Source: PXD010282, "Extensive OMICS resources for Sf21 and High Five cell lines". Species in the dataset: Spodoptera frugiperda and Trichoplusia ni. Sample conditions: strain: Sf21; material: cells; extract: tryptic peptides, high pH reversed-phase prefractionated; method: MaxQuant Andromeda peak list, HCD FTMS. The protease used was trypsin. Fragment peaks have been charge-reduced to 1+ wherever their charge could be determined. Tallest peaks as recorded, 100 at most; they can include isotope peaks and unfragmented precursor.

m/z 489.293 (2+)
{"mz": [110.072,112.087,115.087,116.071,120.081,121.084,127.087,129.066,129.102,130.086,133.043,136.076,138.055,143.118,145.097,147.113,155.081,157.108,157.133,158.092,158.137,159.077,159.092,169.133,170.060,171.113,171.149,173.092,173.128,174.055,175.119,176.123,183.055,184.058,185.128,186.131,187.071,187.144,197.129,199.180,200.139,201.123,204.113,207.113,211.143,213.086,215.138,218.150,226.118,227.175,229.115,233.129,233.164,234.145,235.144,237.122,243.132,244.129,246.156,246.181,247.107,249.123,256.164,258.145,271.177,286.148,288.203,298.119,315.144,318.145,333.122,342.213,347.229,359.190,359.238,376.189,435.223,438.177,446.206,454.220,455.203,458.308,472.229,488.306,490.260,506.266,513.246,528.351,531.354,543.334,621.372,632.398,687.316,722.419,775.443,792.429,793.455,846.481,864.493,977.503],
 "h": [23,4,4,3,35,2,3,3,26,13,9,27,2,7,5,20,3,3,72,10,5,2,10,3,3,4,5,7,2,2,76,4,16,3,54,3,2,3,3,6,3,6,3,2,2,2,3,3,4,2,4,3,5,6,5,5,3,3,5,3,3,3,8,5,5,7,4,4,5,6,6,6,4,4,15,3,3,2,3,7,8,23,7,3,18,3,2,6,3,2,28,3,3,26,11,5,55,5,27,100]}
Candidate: LAATYVALR, almost certain
Modifications: none | Chemical formula: C45H76N12O12 | Explained intensity: 51% | Bonds covered: 8 of 8 | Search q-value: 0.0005 | Stretches of unproven order: none
Annotation:
175.12,y1
157.13,a2
793.46,y7
185.13,b2
621.37,y5
136.08,immonium Y
864.49,y8
722.42,y6
458.31,y4
359.24,y3
775.44,y7-18
158.09,y1-17
256.16,b3
143.12,internal VA-28
173.09,internal AT
342.21,y3-17
145.10,internal AT-28
158.14,a2 13C
846.48,y8-18
271.18,y2-17
171.11,internal VA
288.20,y2
176.12,y1 13C
112.09,immonium R-17
226.12,internal AAT-18
244.13,internal AAT
155.08,internal AT-18
435.22,internal ATYV
186.13,b2 13C
157.11,y1-18